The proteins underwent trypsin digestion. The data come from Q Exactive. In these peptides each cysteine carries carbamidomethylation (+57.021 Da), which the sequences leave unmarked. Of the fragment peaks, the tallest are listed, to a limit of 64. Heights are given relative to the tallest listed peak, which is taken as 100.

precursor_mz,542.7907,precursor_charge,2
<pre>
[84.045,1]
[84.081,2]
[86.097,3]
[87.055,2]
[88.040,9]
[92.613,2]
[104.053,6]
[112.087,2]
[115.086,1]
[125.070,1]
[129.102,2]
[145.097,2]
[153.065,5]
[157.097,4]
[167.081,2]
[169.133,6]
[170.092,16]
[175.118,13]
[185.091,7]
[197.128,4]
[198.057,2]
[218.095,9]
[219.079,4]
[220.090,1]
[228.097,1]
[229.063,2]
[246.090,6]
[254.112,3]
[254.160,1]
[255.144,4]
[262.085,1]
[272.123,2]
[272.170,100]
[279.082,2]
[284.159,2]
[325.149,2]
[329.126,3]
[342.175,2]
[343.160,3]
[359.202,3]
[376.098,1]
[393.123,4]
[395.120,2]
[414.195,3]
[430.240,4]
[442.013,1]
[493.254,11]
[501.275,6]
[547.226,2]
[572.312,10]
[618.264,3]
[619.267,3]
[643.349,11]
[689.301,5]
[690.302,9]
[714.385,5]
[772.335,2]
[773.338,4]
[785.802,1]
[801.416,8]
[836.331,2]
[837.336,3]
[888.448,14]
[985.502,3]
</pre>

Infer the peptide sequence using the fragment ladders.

A neutral mass of 1083.567 Da follows from the precursor at m/z 542.7907 with charge 2+.

y series, reading in from the C-terminus, initial value water plus a proton (19.018):
y1 175.118: +156.100 = R
y3 359.202: +184.084 = maybe P + S; order not shown
y4 430.240: +71.038 = A
y5 501.275: +71.035 = A
y6 572.312: +71.037 = A
y7 643.349: +71.037 = A
y8 714.385: +71.036 = A
y9 801.416: +87.031 = S
y10 888.448: +87.032 = S
y11 985.502: +97.054 = P
Last y ion to MH+: 99.07 = V

b ladder as read from the N-terminus, with a proton (1.007) as the base:
b2 197.128: +196.121 = maybe P + V; order not shown
b3 284.159: +87.031 = S

So far the sequence reads VPSSAAAAA<184.084>R, with masses in place of the unread parts.

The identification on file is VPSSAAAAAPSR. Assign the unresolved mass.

PS accounts for the 184.084 gap (calc. 184.085).
Total: 1083.567 Da calculated, 1083.567 Da from the precursor.

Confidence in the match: 0.98
Peak assignments: 112.087 R-NH3 immonium, 169.133 a2, 175.118 y1, 197.128 b2, 254.112 PSS-H2O internal, 272.123 PSS internal, 284.159 b3, 342.175 y3-NH3, 343.160 PSSA internal, 359.202 y3, 414.195 PSSAA internal, 430.240 y4, 493.254 y11++, 501.275 y5, 572.312 y6, 643.349 y7, 714.385 y8, 801.416 y9, 888.448 y10, 985.502 y11
Probable co-eluting peptide: NMM[Oxidation]AACDPR (2+, m/z 541.21): 246.090 b2, 272.170 y2, 393.123 b3, 547.226 y4, 618.264 y5, 689.301 y6, 836.331 y7